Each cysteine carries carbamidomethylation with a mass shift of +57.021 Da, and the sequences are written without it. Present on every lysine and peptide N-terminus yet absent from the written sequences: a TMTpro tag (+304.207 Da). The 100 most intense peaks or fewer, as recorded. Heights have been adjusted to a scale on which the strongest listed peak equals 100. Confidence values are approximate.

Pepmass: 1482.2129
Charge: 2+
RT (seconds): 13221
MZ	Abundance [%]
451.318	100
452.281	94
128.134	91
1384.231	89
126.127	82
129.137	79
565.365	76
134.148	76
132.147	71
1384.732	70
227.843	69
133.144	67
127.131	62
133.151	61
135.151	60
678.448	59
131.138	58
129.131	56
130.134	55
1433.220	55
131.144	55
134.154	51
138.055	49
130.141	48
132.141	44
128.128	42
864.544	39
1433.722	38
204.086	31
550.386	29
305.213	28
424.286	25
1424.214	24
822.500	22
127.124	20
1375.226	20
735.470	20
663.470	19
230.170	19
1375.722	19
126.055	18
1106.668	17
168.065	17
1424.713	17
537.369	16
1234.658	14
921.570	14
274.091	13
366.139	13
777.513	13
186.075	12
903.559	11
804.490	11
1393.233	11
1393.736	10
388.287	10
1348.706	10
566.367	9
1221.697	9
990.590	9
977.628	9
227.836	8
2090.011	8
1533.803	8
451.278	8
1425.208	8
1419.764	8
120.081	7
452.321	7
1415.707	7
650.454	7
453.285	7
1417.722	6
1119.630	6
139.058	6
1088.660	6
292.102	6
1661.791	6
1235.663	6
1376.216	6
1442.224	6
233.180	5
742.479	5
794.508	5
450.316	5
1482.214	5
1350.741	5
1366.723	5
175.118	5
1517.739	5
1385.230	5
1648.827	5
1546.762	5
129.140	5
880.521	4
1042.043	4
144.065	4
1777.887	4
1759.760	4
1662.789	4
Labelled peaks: 451.32 (y1), 452.28 (b1), 128.13 (tag reporter), 126.13 (tag reporter), 129.14 (tag reporter), 565.37 (b2), 134.15 (tag reporter), 132.15 (tag reporter), 133.14 (tag reporter), 127.13 (tag reporter), 133.15 (tag reporter), 135.15 (tag reporter), 678.45 (b3), 131.14 (tag reporter), 129.13 (tag reporter), 130.13 (tag reporter), 1433.22 (parent-H3PO4++), 131.14 (tag reporter), 134.15 (tag reporter), 130.14 (tag reporter), 132.14 (tag reporter), 128.13 (tag reporter), 864.54 (y5), 1433.72 (parent-H3PO4++ isotope), 550.39 (y2), 305.21 (intact tag), 424.29 (a1), 822.50 (b5), 127.12 (tag reporter), 735.47 (b4), 663.47 (y3), 1106.67 (y7), 537.37 (a2), 1234.66 (b9-H3PO4), 921.57 (b6), 777.51 (y4), 903.56 (b6-H2O), 804.49 (b5-H2O), 1348.71 (b10-H3PO4), 566.37 (b2 isotope), 1221.70 (y8), 990.59 (b7-H3PO4), 977.63 (y6), 1533.80 (y11-H3PO4), 1419.76 (y10-H3PO4), 120.08 (F immonium), 452.32 (y1 isotope), 650.45 (a3), 453.29 (b1 isotope), 1119.63 (b8-H3PO4), 1088.66 (y7-H2O), 1235.66 (b9-H3PO4 isotope), 794.51 (a5), 1482.21 (parent++), 1350.74 (y9), 1517.74 (y10), 1648.83 (y12-H3PO4), 129.14 (tag reporter), 1759.76 (b13-H3PO4)
Top candidate: FIIGSVS(ph)EDNS(ph)EDEISNLVK - 99%
Formula: C110[13C]14H203N25[15N]4O49P2
Theoretical neutral mass: 2962.4111 Da
Cleavages seen: 16 of 19
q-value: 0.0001
Source protein: Acetyl-CoA carboxylase 1 (ACACA, Q13085)
Location: 19-38
Order taken from the database: S7-N10

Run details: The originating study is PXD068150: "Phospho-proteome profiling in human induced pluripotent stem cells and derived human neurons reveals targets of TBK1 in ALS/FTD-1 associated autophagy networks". Taxon: Homo sapiens. Recorded for this sample: method: TMTpro 18-plex, Orbitrap HCD MS2. Proteolytic enzyme: trypsin. Fragmentation mode: HCD.